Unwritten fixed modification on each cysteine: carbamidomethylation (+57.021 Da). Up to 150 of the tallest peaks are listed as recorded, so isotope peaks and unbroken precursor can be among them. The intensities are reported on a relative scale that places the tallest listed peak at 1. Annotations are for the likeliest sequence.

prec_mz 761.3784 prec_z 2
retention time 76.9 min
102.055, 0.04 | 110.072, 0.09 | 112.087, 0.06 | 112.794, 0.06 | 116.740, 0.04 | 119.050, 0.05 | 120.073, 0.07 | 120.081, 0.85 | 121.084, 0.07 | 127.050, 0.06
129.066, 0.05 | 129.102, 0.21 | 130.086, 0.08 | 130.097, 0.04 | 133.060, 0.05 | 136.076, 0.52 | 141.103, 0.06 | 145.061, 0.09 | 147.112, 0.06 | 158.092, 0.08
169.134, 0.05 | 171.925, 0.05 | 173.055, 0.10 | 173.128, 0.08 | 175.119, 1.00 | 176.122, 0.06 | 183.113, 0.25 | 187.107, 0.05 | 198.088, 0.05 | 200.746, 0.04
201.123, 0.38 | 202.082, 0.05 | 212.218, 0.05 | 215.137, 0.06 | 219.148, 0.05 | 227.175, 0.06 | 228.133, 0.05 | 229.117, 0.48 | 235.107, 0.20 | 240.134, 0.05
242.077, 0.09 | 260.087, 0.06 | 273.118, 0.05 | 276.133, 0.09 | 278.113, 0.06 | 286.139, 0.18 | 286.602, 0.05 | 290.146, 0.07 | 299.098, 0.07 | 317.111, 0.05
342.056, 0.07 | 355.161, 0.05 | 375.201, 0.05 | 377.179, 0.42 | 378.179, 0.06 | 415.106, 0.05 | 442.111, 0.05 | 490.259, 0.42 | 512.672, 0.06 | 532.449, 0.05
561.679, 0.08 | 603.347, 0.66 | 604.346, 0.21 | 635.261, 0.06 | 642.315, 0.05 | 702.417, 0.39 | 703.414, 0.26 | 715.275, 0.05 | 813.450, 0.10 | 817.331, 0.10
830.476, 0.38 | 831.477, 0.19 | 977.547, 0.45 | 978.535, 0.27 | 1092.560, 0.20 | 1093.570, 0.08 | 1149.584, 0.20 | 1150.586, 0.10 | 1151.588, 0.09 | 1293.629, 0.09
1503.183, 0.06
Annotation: 175.119 is y1, 290.146 is y2, 377.179 is y3, 490.259 is y4, 603.347 is y5, 702.417 is y6, 830.476 is y7, 977.547 is y8, 1092.560 is y9, 1149.584 is y10, 1293.629 is y12, 229.117 is b2, 286.139 is b3, 158.092 is y1-NH3, 273.118 is y2-NH3, 813.450 is y7-NH3, 355.161 is b4-H2O, 201.123 is a2, 127.050 is internal GS-H2O, 145.061 is internal GS, 173.055 is internal DG, 202.082 is internal GSG, 227.175 is internal LL, 228.133 is internal QV, 242.077 is internal DGS-H2O, 260.087 is internal DGS, 276.133 is internal FQ, 317.111 is internal DGSG, 375.201 is internal FQV, 112.087 is imm. R-NH3, 120.081 is imm. F, 121.084 is imm. F isotope, 176.122 is y1 isotope, 378.179 is y3 isotope, 604.346 is y5 isotope, 703.414 is y6 isotope, 831.477 is y7 isotope, 1093.570 is y9 isotope, 1150.586 is y10 isotope, 1151.588 is y10 2nd isotope
Rank 1: IDGSGN(+0.98)FQVLLSDR
Confidence: confident, 98%
Mods: deamidation on N6; Formula: C65H104N18O24; Calculated mass: 1520.7471 Da; Precursor error: -3.2 ppm; From protein: von Willebrand factor (VWF, P04275); Organism: Homo sapiens; Neutral mass: 1520.742 Da; Order not fixed by the main ion series: I1-D2

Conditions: The sample under study is from Homo sapiens. Sample details: strain: human umbilical vein endothelial cells (HUVEC); material: cell culture supernatant; extract: secreted proteins; treatment: untreated control; method: data-dependent LC-MS/MS, Q Exactive, label-free. Digested with trypsin. Precursor fragmentation: HCD.